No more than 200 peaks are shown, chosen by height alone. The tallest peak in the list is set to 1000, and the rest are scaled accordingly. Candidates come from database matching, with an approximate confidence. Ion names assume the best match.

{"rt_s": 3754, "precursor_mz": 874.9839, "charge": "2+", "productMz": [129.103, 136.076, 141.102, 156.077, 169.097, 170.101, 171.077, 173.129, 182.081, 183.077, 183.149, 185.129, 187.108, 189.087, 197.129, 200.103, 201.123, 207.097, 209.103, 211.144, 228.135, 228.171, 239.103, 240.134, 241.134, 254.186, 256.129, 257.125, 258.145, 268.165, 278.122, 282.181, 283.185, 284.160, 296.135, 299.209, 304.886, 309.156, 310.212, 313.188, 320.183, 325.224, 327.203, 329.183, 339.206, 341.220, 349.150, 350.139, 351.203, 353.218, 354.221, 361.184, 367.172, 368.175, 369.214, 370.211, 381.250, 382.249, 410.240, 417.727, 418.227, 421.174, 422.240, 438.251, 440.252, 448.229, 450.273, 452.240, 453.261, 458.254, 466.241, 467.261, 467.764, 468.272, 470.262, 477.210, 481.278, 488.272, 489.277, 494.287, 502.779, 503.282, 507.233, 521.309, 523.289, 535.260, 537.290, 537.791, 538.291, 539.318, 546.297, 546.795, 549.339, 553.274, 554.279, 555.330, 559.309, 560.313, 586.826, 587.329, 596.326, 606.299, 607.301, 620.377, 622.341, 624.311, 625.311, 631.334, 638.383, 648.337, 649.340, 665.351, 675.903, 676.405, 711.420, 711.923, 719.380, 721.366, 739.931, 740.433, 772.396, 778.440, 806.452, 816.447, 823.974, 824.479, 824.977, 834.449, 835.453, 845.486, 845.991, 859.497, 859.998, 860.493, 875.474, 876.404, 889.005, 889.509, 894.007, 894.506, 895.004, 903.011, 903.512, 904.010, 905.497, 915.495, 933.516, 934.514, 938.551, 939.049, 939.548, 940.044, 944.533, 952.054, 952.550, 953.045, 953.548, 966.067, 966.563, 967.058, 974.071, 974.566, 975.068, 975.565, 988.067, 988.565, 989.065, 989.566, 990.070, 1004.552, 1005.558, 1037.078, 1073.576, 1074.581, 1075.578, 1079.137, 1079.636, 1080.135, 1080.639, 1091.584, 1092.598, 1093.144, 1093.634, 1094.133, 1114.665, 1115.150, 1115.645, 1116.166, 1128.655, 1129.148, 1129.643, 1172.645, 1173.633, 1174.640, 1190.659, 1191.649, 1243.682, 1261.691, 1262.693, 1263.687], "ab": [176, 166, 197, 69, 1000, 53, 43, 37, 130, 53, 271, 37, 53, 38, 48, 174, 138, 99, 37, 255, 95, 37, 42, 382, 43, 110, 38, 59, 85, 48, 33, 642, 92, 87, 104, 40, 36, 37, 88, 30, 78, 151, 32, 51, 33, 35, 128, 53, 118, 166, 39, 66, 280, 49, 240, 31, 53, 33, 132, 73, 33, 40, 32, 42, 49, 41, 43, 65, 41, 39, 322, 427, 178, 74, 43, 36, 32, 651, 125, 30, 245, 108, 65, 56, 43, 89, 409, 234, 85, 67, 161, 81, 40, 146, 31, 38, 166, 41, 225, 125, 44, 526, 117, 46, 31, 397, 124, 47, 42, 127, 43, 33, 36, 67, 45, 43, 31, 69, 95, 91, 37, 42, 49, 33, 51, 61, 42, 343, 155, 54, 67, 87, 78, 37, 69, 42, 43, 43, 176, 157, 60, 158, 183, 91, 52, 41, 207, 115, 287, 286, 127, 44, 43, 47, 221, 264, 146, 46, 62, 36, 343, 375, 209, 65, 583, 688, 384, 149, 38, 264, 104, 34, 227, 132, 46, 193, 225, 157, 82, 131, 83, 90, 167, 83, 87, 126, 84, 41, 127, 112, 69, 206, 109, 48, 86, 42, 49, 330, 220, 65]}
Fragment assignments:
- 207.097: y2 +ST
- 320.183: y3 +I
- 488.272: y5 +PA
- 559.309: y6 +A
- 816.447: y9 +ASV
- 296.135: b3 +SAH
- 367.172: b4 +A
- 466.241: b5 +V
- 553.274: b6 +S
- 624.311: b7 +A
- 721.366: b8 +P
- 834.449: b9 +I
- 417.727: b9 2+
- 933.516: b10 +V
- 467.261: b10 2+
- 1004.552: b11 +A
- 502.779: b11 2+
- 1091.584: b12 +S
- 546.297: b12 2+
- 1190.659: b13 +V
- 1261.691: b14 +A
- 189.087: y2-H2O
- 470.262: y5-H2O
- 278.122: b3-H2O
- 448.229: b5-H2O
- 535.260: b6-H2O
- 606.299: b7-H2O
- 458.254: b10-H2O 2+
- 1073.576: b12-H2O
- 537.290: b12-H2O 2+
- 1172.645: b13-H2O
- 586.826: b13-H2O 2+
- 1243.682: b14-H2O
- 622.341: b14-H2O 2+
- 806.452: b18-H2O 2+
- 240.134: int(APA)
- 256.129: int(SAP)
- 258.145: int(AVS)
- 268.165: int(VAP)
- 282.181: int(API)
- 310.212: int(PIV)
- 329.183: int(AVSA)
- 339.206: int(VAPA)
- 353.218: int(APAI)
- 369.214: int(SAPI)
- 381.250: int(APIV)
- 283.185: int(API) M+1
- 354.221: int(APAI) M+1
- 368.175: b4 M+1
- 418.227: b9 2+ M+1
- 467.764: b10 2+ M+1
- 489.277: y5 M+1
- 503.282: b11 2+ M+1
- 537.791: b12-H2O 2+ M+1
- 538.291: b12-H2O 2+ M+2
- 546.795: b12 2+ M+1
- 554.279: b6 M+1
- 560.313: y6 M+1
- 587.329: b13-H2O 2+ M+1
- 607.301: b7-H2O M+1
- 625.311: b7 M+1
- 835.453: b9 M+1
- 934.514: b10 M+1
- 1005.558: b11 M+1
- 1074.581: b12-H2O M+1
- 1075.578: b12-H2O M+2
- 1262.693: b14 M+1
- 1263.687: b14 M+2
ID: SAHAVSAPIVASVAPAIST 99%
PTMs: none
Calculated mass: 1747.9468 Da
Bond coverage: 14 of 18
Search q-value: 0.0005
Measured neutral mass: 1747.953 Da
Order taken from the database: S1-H3, P15-A16, S18-T19

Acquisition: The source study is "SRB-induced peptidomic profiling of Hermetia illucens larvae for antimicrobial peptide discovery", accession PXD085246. Sample organism: Hermetia illucens. The sample: material: whole larvae; time: fifth-instar larvae, 24 h after challenge; treatment: untreated control; extract: 8 M urea lysate, ultrafiltration filtrate (peptides). Data were acquired on peptides that had not been treated with a protease. Spectra from Q Exactive HF-X, fragmentation method HCD.